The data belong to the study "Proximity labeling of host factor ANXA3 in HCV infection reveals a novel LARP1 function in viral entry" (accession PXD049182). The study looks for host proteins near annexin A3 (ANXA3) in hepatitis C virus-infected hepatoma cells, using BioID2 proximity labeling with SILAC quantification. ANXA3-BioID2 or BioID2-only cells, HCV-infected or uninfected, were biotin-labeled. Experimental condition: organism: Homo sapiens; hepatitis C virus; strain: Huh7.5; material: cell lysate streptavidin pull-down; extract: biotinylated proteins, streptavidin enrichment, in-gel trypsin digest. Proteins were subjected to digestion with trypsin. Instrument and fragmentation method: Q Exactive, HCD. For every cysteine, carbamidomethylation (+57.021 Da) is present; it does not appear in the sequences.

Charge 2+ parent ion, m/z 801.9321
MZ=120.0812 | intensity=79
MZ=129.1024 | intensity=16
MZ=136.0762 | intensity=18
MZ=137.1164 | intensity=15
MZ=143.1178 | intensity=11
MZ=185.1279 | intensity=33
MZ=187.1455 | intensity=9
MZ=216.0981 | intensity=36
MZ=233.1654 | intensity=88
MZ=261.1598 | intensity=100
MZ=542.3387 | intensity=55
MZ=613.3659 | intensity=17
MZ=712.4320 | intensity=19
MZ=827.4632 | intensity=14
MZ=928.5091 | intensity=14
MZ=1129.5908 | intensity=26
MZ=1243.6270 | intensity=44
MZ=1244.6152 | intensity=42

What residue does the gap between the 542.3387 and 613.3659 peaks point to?
The separation is 71.0272, consistent with alanine (A) at residue mass 71.0371.

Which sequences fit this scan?
IFVNSNTDVAPFLR(+10)
Probability: 99%

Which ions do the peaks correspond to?
y1 (185.1279), y4 (542.3387), y5 (613.3659), y6 (712.4320), y7 (827.4632), y8 (928.5091), y10 (1129.5908), y11 (1243.6270), b2 (261.1598), a2 (233.1654), internal-NT (216.0981), immonium F (120.0812)

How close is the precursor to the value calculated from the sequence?
Calc. m/z 801.9293, error +3.5 ppm.

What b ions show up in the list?
b2.

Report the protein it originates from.
Probable ATP-dependent RNA helicase DDX27 (DDX27, Q96GQ7, Homo sapiens), residues 392 to 405.